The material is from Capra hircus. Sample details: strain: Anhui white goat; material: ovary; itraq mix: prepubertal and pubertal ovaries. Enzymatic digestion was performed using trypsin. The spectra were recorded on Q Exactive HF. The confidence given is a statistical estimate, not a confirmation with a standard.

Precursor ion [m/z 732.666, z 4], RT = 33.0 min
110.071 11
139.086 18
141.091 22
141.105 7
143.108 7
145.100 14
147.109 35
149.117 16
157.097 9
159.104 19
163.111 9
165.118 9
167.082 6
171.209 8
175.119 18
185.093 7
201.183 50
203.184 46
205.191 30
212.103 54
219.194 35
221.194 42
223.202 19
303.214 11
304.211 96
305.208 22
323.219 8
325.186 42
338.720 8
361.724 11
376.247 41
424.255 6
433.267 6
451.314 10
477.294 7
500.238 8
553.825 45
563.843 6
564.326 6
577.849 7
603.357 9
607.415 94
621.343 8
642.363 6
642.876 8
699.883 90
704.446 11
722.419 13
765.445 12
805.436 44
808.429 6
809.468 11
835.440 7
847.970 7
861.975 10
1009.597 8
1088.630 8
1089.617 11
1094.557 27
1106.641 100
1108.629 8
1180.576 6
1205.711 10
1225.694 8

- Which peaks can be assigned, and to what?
  175.119 y_1+ +R; 607.415 y_2+ +K[+304.2054]; 304.211 y_2++; 361.724 y_3++ +N[+0.9840]; 809.468 y_4+ +S; 1009.597 y_6+ +SI; 1106.641 y_7+ +P; 553.825 y_7++; 1205.711 y_8+ +V; 603.357 y_8++; 765.445 y_11++ +PNL; 376.247 b_1+ +[+304.2054]-A; 477.294 b_2+ +T; 564.326 b_3+ +S; 621.343 b_4+ +G; 577.849 b_6++ +TK[+304.2054]; 642.363 b_7++ +E; 699.883 b_8++ +D; 805.436 b_10++ +PN; 861.975 b_11++ +L; 1088.630 y_7-H2O+; 1089.617 y_7-NH3+; 157.097 int PS-CO; 167.082 int PS-H2O; 185.093 int PS; 212.103 int PN; 325.186 int PNL; 424.255 int PNLV; 305.208 whole tag

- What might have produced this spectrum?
  [+304.2054]-ATSGTK[+304.2054]EDPNLVPSISN[+0.9840]K[+304.2054]R 0.99

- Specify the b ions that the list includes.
  b1, b2, b3, b4, b6, b7, b8, b10 and b11.

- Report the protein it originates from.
  Cytochrome c oxidase subunit 5B, mitochondrial (COX5B, A0A452EWE7), residues 83 to 101; it is shared, with other genes numbering 1.

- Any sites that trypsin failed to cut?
  No cut occurred after K6 and K18, so the count is 2.